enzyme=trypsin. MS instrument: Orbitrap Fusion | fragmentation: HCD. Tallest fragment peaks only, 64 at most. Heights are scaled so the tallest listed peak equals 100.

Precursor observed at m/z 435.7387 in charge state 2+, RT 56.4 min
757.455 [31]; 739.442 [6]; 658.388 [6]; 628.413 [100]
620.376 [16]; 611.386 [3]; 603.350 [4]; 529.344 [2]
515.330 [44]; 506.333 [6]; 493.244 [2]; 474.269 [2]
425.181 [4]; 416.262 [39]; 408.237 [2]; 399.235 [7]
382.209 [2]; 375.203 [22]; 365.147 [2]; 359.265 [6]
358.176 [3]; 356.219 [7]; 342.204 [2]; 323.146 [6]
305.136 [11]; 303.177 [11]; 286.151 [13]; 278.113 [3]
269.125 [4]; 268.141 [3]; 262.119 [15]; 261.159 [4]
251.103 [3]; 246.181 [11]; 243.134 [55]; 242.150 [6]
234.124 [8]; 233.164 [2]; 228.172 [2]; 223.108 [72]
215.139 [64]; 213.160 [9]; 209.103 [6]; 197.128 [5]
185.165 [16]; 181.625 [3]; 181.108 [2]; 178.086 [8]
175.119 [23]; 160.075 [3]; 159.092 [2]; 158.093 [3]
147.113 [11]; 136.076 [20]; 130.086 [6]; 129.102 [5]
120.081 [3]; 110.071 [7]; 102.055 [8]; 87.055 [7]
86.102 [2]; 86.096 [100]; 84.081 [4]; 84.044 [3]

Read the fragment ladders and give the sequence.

For the precursor at m/z 435.7387 in charge state 2+, the neutral mass is 869.463 Da.

y ions read from the C-terminal end; the starting point is water plus a proton (19.018):
y1 147.113: +128.095 = K
y2 246.181: +99.068 = V
y3 359.265: +113.084 = L/I
y4 506.333: +147.068 = F
y5 620.376: +114.043 = N
Step from the last y ion to MH+: 250.09 = a gap that could be C + F, or S + Y

The b ladder begins at 1.007 (a proton) and is read from the N-terminus:
b2 251.103: +250.096 = a gap that could be C + F, or S + Y
b3 365.147: +114.044 = N

These singly charged ions give only part of the sequence: [250.096]NFLVK. Mass does not tell L from I, so L stands for either.

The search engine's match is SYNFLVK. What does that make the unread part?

250.096 Da is SY, whose residues add up to 250.095.
Its calculated mass is 869.465 Da, and the precursor gives 869.463.

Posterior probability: 95%
Marked peaks: immonium K-NH3 84.08; immonium L/I 86.10; immonium N 87.06; immonium F 120.08; y1-H2O 129.10; y1-NH3 130.09; immonium Y 136.08; y1 147.11; a2 223.11; y2-H2O 228.17; y2 246.18; b2 251.10; y3 359.27; b3 365.15; int NFL 375.20; int YNF 425.18; int NFLV 474.27; y4 506.33; y5-NH3 603.35; y5 620.38